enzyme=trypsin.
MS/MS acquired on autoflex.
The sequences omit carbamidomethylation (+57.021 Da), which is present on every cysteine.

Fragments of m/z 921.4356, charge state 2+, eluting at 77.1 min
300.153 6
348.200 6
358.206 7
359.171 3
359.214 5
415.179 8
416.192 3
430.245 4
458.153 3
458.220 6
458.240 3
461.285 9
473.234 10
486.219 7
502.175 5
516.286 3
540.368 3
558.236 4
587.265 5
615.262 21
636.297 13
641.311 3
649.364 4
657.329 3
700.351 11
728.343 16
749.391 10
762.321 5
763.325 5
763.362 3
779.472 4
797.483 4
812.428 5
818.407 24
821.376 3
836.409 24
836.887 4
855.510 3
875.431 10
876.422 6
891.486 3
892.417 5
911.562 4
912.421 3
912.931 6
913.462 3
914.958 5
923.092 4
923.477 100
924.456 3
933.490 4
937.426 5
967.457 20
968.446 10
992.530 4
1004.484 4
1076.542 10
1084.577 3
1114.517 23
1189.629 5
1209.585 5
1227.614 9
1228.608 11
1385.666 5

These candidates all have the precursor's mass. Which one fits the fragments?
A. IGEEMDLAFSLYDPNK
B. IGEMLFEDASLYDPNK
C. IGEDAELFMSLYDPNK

IGEDAELFMSLYDPNK, candidate C. Ion types: b and y; matched: 6 for A, 6 for B and 14 for C.

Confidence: 99%
Interpreted peaks: y3 at 358.21 | y4 at 473.23 | y5 at 636.30 | y6 at 749.39 | y7 at 836.41 | y8 at 967.46 | y9 at 1114.52 | y10 at 1227.61 | b3 at 300.15 | b4 at 415.18 | b5 at 486.22 | b6 at 615.26 | b7 at 728.34 | b8 at 875.43 | y7-H2O at 818.41 | y10-H2O at 1209.59 | y13-NH3^2 at 763.36 | a5 at 458.22 | a6 at 587.27 | a7 at 700.35 | p-H2O^2 at 912.42 | p-NH3^2 at 912.93 | y10 iso1 at 1228.61